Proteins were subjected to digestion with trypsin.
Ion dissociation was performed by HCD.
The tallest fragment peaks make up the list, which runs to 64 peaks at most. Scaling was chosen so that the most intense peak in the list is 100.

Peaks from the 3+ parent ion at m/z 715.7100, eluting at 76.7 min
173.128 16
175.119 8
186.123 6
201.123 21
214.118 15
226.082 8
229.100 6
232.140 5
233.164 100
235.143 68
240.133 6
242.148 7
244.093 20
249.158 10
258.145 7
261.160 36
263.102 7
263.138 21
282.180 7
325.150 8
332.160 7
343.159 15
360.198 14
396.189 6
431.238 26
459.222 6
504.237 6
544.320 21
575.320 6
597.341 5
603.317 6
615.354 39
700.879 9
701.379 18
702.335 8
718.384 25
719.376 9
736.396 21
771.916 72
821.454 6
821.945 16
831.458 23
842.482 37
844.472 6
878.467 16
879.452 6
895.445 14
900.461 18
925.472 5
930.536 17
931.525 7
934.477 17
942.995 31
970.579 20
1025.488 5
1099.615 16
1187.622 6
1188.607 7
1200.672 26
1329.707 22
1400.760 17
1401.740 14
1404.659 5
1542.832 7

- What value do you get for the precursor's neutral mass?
  By the relation M = (m/z − 1.00728) × 3, M is 2144.108 Da.

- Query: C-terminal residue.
  R, that is, arginine.

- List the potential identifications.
  1) FLENVAAAETEKQVALAQGR: probable, 90%

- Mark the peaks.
  y1 +R 175.119, y2 +G 232.140, y3 +Q 360.198, y4 +A 431.238, y5 +L 544.320, y6 +A 615.354, y8 +QV 842.482, y9 +K 970.579, y10 +E 1099.615, y11 +T 1200.672, y12 +E 1329.707, y13 +A 1400.760, y13^2+ 700.879, y14^2+ +A 736.396, y15 +A 1542.832, y15^2+ 771.916, y16^2+ +V 821.454, y17^2+ +N 878.467, y18^2+ +E 942.995, b2 +FL 261.160, b4 +EN 504.237, b5 +V 603.317, y18-NH3^2+ 934.477, a2 233.164, a5 575.320, internal NV-CO 186.123, internal NV 214.118, internal EN-H2O 226.082, internal EK-H2O 240.133, internal VAA 242.148, internal EN 244.093, internal EK 258.145, internal ENV-H2O 325.150, internal ENV 343.159

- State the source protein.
  FH1/FH2 domain-containing protein 1 (FHOD1, Q9Y613), residues 443 to 462.

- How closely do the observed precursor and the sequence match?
  Using the theoretical m/z of 715.7148, one obtains an error of -6.7 ppm.

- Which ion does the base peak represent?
  What appears at m/z 233.164 is a2, namely the first 2 residues (FL), charge 1+, minus CO.